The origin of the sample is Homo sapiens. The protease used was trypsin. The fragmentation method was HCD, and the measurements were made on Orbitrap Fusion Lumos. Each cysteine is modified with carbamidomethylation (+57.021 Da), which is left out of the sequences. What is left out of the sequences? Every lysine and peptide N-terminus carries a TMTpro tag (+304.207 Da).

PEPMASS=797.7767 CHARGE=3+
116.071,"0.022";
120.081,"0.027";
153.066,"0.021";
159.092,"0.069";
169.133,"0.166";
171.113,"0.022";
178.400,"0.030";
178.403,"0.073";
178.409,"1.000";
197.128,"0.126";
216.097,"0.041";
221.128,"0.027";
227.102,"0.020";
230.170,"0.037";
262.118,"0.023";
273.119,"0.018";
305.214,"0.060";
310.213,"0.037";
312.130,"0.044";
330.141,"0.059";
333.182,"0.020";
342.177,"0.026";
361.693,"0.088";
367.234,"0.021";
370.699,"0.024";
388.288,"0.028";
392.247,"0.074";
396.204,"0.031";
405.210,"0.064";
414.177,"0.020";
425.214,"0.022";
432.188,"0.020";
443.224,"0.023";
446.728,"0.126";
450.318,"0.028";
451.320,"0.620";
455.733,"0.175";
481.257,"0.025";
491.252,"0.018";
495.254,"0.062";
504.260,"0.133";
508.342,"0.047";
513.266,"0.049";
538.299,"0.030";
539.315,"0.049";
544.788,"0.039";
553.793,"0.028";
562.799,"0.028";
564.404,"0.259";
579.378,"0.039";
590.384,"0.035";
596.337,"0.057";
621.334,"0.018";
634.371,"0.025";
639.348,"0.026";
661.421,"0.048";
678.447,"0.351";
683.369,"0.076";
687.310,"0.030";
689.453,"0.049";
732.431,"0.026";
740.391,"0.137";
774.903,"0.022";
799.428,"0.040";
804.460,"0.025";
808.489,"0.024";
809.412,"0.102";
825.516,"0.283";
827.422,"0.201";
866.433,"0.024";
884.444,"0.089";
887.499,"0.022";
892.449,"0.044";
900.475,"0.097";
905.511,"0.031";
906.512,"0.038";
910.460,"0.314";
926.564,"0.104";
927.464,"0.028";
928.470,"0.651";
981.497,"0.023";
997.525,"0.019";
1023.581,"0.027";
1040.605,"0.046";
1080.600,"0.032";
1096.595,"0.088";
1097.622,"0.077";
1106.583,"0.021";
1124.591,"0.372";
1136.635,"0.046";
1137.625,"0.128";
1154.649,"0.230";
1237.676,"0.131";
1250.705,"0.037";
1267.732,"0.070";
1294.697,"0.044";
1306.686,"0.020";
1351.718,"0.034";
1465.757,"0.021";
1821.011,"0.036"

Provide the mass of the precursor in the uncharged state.
Subtract 1.00728 from the m/z and multiply the result by 3: 2390.308 Da.

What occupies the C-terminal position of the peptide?
Lysine, i.e. K.

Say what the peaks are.
b7: 928.47
y1: 451.32
b9: 1124.59
y3: 678.45
b7-H2O: 910.46
y4: 825.52
y2: 564.40
y8: 1154.65
b6: 827.42
PV-CO internal: 169.13
b5: 740.39
b10: 1237.68
y8-NH3: 1137.63
PV internal: 197.13
y5: 926.56
b6-H2O: 809.41
a7: 900.48
a9: 1096.60
y7: 1097.62
b4: 683.37
b1: 392.25
y9: 1267.73
whole tag: 305.21
GGNT internal: 330.14
b3: 596.34
b2: 539.32
y3-NH3: 661.42
y8-H2O: 1136.64
y6: 1040.61
b11: 1294.70
NT internal: 216.10
a6: 799.43
y9-NH3: 1250.71
PVI internal: 310.21
b12: 1351.72
y7-NH3: 1080.60
PVIGGN internal: 538.30
y6-NH3: 1023.58
imm F: 120.08
IGGN internal: 342.18
y11^2+: 732.43
y9^2+: 634.37
y4-NH3: 808.49
FN internal: 262.12
IG internal: 171.11
PVIG internal: 367.23
b13: 1465.76
b9-H2O: 1106.58
GNT internal: 273.12

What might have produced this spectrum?
SFGSGSTPVIGGNTFNLK - confident, 99%

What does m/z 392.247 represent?
mz=392.247; ion=b1; description=the first residue (S), charge 1+

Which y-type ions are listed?
y1, y2, y3, y4, y5, y6, y7, y8, y9 and y11.

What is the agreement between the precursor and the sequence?
Referenced to the computed m/z of 797.7770, the error is -0.3 ppm.